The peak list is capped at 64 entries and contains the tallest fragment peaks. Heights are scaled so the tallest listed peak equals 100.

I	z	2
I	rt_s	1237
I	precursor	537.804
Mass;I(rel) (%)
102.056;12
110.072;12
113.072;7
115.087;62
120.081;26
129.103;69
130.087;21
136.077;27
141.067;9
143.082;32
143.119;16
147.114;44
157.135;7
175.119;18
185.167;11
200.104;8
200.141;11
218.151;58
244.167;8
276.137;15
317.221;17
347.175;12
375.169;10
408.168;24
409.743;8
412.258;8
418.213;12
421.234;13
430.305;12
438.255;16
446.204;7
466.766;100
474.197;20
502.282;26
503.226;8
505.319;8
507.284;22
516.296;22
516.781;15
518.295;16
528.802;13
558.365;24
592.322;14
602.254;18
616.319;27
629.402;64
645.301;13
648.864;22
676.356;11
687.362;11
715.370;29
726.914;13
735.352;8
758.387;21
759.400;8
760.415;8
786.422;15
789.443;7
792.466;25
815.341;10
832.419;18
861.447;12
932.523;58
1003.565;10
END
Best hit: AAGT[Dehydrated]YAQLVAK
Confidence: 0.90
Modified residues: dehydration on T4 | Molecular formula: C49H79N13O14 | Intensity explained: 60% | From protein: Large ribosomal subunit protein uL2 (rplB, A0A4P6HQK7) | Position in protein: 157-167 | Measured neutral mass: 1073.593 Da | Residues the ladder does not order: none
Explained peaks:
y1	147.114
y2	218.151
y3	317.221
y4	430.305
y5	558.365
y6	629.402
y7	792.466
y8++	438.255
y9	932.523
y9++	466.766
y10	1003.565
y10++	502.282
b2	143.082
b3	200.104
b5	446.204
b7	645.301
b8	758.387
y1-H2O	129.103
y1-NH3	130.087
y2-H2O	200.141
a2	115.087
a5	418.213
prec-H2O++	528.802
int. GT[Dehydrated]-CO	113.072
int. GT[Dehydrated]	141.067
int. AGT[Dehydrated]Y	375.169
int. AQLV	412.258
imm. Y	136.077

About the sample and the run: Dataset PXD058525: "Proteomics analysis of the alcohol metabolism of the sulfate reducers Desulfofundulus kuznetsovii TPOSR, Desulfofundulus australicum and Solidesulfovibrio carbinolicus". The sample: material: cells; genotype: wild type; treatment: electron donor: methanol; dose: 20 mM; medium: sulfate basal medium with cobalt and vitamin B12; time: mid-exponential phase. Proteins were subjected to digestion with trypsin. Measured on Orbitrap Exploris 480 (HCD).